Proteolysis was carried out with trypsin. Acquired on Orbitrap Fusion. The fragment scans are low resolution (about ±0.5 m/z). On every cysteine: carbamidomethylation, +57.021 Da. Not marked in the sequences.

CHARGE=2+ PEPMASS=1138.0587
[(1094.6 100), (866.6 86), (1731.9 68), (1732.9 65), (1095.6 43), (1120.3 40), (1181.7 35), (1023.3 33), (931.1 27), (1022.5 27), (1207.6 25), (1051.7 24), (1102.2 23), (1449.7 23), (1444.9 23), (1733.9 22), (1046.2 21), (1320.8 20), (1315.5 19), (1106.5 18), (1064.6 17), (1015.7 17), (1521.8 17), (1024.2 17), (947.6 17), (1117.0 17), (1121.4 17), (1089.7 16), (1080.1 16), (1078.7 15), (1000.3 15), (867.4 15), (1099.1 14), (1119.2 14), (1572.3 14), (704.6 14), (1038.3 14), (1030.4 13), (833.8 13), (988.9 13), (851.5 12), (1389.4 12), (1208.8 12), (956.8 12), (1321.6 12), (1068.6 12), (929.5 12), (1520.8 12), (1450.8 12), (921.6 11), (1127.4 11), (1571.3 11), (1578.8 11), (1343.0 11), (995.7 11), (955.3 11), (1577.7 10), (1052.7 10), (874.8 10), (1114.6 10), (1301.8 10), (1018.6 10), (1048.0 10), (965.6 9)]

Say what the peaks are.
y17++ at 866.6 | y18++ at 931.1 | y9+ at 947.6 | b10+ at 955.3 | y19++ at 995.7 | y20++ at 1046.2 | b11+ at 1068.6 | y10+ at 1094.6 | y10+ iso1 at 1095.6 | b12+ at 1181.7 | y11+ at 1207.6 | y12+ at 1320.8 | y12+ iso1 at 1321.6 | y13+ at 1449.7 | y13+ iso1 at 1450.8 | y14+ at 1520.8 | y15+ at 1577.7 | y15+ iso1 at 1578.8 | y17+ at 1731.9 | y17+ iso1 at 1732.9

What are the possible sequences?
ALTEEPGGAELIFDQGDNITGK - 0.99

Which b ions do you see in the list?
b10, b11 and b12.